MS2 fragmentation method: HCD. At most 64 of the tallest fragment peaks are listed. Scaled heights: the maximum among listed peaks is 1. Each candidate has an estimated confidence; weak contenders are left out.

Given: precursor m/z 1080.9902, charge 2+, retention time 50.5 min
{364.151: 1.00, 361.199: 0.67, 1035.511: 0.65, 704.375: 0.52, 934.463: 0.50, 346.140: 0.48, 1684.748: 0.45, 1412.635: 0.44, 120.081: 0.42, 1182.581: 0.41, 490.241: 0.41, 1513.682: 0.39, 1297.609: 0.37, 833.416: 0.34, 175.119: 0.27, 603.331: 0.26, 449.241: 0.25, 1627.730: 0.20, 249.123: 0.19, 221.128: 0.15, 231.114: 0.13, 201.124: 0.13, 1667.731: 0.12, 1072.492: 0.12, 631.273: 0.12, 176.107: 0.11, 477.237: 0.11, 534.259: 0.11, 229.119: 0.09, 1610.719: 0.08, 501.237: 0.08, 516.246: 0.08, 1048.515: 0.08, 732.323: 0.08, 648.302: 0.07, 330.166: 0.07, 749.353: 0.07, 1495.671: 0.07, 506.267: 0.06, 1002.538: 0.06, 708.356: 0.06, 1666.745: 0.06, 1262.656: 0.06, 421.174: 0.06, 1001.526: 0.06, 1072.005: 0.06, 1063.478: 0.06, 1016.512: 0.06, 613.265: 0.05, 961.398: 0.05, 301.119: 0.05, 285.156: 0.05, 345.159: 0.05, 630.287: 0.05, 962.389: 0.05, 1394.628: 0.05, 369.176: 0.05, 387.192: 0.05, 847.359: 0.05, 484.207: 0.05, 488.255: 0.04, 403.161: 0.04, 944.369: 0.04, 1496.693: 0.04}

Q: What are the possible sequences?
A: FTDLGNTDDFTTETLEWR (99%)

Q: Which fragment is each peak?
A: y1 +R = 175.119, y2 +W = 361.199, y3 +E = 490.241, y4 +L = 603.331, y5 +T = 704.375, y6 +E = 833.416, y7 +T = 934.463, y8 +T = 1035.511, y9 +F = 1182.581, y10 +D = 1297.609, y11 +D = 1412.635, y12 +T = 1513.682, y13 +N = 1627.730, y14 +G = 1684.748, b2 +FT = 249.123, b3 +D = 364.151, b4 +L = 477.237, b5 +G = 534.259, b6 +N = 648.302, b7 +T = 749.353, y11-H2O = 1394.628, y12-H2O = 1495.671, y14-H2O = 1666.745, y14-NH3 = 1667.731, b2-H2O = 231.114, b3-H2O = 346.140, b5-H2O = 516.246, b6-H2O = 630.287, b6-NH3 = 631.273, b7-NH3 = 732.323, b9-H2O = 961.398, a2 = 221.128, a4 = 449.241, internal DL-CO = 201.124, internal DL = 229.119, internal LGN = 285.156, internal TDL = 330.166, Imm-F = 120.081